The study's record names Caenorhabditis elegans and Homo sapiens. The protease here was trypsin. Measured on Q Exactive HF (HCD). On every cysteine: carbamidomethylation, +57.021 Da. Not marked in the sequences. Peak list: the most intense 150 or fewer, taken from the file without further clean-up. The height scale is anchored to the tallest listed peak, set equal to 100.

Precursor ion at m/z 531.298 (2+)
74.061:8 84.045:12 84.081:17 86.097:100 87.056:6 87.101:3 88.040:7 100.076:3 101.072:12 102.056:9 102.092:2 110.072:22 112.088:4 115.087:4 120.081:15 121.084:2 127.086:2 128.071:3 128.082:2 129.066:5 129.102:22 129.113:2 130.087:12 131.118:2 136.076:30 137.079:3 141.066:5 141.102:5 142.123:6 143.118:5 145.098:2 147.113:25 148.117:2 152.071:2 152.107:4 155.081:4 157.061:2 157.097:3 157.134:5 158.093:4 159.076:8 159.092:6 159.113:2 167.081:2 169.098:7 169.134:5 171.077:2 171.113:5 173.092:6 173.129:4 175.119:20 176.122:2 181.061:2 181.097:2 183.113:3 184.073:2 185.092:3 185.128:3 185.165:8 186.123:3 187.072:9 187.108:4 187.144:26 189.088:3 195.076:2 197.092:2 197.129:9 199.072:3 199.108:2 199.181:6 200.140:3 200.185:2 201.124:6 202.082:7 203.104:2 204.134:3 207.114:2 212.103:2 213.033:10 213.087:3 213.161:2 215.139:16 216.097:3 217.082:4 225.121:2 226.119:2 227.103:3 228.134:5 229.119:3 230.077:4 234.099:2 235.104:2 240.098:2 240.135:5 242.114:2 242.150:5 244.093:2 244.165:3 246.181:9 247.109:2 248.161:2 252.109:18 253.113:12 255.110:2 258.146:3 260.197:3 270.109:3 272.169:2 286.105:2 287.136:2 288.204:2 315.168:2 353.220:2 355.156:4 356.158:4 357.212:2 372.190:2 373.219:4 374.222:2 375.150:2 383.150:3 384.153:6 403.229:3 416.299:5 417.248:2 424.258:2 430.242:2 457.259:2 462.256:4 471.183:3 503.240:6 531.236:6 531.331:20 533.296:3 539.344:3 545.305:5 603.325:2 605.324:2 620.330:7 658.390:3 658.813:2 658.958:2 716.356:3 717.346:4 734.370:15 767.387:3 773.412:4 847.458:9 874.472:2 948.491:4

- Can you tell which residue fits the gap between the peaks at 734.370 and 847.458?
  Gap 113.088: leucine or isoleucine (L/I), residue mass 113.084.

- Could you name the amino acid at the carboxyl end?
  Lysine, written K.

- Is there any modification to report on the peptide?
  No modifications to list.

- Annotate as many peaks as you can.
  imm. T at 74.061, imm. E-H2O at 84.045, imm. K-NH3 at 84.081, imm. L/I at 86.097, imm. N at 87.056, imm. L/I isotope at 87.101, imm. E at 102.056, y1-H2O+ at 129.102, y1-NH3+ at 130.087, y1+ at 147.113, y1+ isotope at 148.117, a2+ at 187.144, b2-H2O+ at 197.129, b2+ at 215.139, y2+ at 246.181, y5-H2O++ at 258.146, int. INS at 315.168, y3-H2O+ at 357.212, int. SASE at 375.150, b4-H2O+ at 424.258, y4+ at 462.256, y5+ at 533.296, y6+ at 620.330, y7-H2O+ at 716.356, y7-NH3+ at 717.346, y7+ at 734.370, y8+ at 847.458, y9+ at 948.491

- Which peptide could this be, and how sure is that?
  {"LTINSASEVK": "99%"}
Probably co-isolated: GETDLQLER (2+, m/z 530.77): y1+ at 175.119, b2+ at 187.072, y3+ at 417.248, y4+ at 545.305, y5+ at 658.390, y6+ at 773.412